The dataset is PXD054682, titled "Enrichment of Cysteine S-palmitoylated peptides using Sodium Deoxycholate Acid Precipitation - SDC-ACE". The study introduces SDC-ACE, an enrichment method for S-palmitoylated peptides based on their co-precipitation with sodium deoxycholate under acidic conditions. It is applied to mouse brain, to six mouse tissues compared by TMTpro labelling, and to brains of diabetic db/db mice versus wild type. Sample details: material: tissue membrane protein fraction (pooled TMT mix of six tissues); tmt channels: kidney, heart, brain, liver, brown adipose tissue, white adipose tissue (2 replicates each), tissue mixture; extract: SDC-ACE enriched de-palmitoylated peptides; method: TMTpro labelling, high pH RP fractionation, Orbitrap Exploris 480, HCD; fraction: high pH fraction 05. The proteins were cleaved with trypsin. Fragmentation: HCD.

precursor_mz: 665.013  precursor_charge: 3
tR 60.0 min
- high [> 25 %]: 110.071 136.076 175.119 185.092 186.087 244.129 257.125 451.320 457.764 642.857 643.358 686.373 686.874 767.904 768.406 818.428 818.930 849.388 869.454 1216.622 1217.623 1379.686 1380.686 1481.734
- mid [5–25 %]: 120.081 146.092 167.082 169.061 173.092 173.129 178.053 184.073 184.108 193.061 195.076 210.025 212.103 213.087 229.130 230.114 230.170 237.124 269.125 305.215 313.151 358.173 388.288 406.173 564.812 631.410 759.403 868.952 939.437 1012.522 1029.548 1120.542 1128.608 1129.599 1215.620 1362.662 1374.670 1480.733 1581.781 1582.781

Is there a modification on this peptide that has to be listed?
Yes, it is modified: carbamidomethylation on C12 and a TMTpro tag on K15.

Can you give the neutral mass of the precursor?
The value is 1992.017 Da, the product of (m/z − 1.00728) and 3.

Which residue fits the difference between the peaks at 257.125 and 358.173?
Observed 101.048, residue mass 101.048, matched to threonine (T).

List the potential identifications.
AGQTTYSGVVDC[Carbamidomethyl]FRK[TMTpro]
Conf.: 99%
Other candidates: none found

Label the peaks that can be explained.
{"y1": 451.320, "y4++": 457.764, "y5": 1029.548, "y6": 1128.608, "y6++": 564.812, "y8++": 642.857, "y9++": 686.373, "y10++": 767.904, "y11++": 818.428, "y12++": 868.952, "b3": 257.125, "b4": 358.173, "y5-NH3": 1012.522, "a3": 229.130, "int SGV": 244.129, "Imm-F": 120.081, "Imm-Y": 136.076, "tag ion": 305.215, "y8++ iso1": 643.358, "y9++ iso1": 686.874, "y10++ iso1": 768.406}